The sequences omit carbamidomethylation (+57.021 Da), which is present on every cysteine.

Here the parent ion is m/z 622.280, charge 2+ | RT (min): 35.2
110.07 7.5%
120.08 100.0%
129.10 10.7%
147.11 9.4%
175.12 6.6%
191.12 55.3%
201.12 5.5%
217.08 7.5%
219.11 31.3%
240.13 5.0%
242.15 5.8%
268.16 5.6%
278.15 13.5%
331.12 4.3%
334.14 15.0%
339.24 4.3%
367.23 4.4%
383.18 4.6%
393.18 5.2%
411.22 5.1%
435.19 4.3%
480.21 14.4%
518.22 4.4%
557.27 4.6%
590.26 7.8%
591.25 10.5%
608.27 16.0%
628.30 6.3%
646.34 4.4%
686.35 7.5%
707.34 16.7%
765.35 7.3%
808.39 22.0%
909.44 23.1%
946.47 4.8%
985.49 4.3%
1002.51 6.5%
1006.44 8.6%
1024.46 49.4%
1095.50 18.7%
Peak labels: 147.11 -> y(1) +K | 278.15 -> y(2) +M | 393.18 -> y(3) +D | 480.21 -> y(4) +S | 608.27 -> y(5) +Q | 707.34 -> y(6) +V | 808.39 -> y(7) +T | 909.44 -> y(8) +T | 1024.46 -> y(9) +D | 1095.50 -> y(10) +A | 219.11 -> b(2) +FA | 334.14 -> b(3) +D | 435.19 -> b(4) +T | 129.10 -> y(1)-H2O | 590.26 -> y(5)-H2O | 591.25 -> y(5)-NH3 | 1006.44 -> y(9)-H2O | 518.22 -> b(5)-H2O | 191.12 -> a(2) | 201.12 -> int TV | 217.08 -> int DT | 331.12 -> int QSD | 120.08 -> immonium F
Rank 1: FADTTVQSDMK via the M+1 peak (90%)
Theoretical neutral mass: 1241.5598 Da | Matched intensity: 83% | Neutral mass: 1242.545 Da (M+1 peak) | Residues the ladder does not order: none

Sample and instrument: Sample origin: Homo sapiens. For digestion, trypsin was used. Method used for fragmentation: HCD.